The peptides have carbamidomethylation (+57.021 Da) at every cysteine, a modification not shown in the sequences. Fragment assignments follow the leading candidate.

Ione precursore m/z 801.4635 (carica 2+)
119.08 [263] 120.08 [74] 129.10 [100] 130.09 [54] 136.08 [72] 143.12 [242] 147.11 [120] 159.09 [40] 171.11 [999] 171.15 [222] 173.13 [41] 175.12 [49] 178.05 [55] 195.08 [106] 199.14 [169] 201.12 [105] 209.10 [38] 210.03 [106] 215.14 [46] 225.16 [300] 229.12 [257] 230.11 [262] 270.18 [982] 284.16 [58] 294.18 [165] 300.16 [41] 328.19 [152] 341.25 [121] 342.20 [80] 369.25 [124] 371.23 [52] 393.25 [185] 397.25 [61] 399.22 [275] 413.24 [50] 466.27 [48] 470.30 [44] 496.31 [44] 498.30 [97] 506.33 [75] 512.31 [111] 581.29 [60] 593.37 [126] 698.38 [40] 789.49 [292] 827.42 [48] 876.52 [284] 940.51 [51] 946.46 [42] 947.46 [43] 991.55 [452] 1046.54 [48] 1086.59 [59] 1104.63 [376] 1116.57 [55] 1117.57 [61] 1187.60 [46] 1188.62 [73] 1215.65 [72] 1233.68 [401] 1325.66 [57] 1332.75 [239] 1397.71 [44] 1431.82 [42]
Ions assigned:
y1 +K	147.11
y2 +F	294.18
y3 +V	393.25
y4 +I	506.33
y5 +S	593.37
y7 +PV	789.49
y8 +S	876.52
y9 +D	991.55
y10 +L	1104.63
y11 +E	1233.68
y12 +V	1332.75
y13 +V	1431.82
b2 +VA	171.11
b3 +V	270.18
b4 +V	369.25
b5 +E	498.30
y1-H2O	129.10
y1-NH3	130.09
y11-H2O	1215.65
a2	143.12
a4	341.25
a5	470.30
VV-CO internal	171.15
SI-CO internal	173.13
VV internal	199.14
SI internal	201.12
VE internal	229.12
SPV internal	284.16
VVE internal	328.19
VEL internal	342.20
PVSI internal	397.25
AVVE internal	399.22
PVSIV internal	496.31
F immonium	120.08
Candidate sequences:
- VAVVELDSPVSIVFK (near certain, 99%)
Molecular formula: C75H124N16O22; Bonds covered: 12 of 14; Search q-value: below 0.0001; Species: Leishmania tarentolae; Precursor neutral mass: 1600.912 Da

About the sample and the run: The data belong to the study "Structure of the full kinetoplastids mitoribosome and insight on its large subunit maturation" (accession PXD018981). Species listed for the study: Leishmania tarentolae and Trypanosoma cruzi cruzi. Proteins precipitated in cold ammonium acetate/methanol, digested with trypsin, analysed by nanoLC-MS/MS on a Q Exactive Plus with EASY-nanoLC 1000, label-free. Proteolysis: trypsin. Fragmentation technique: HCD.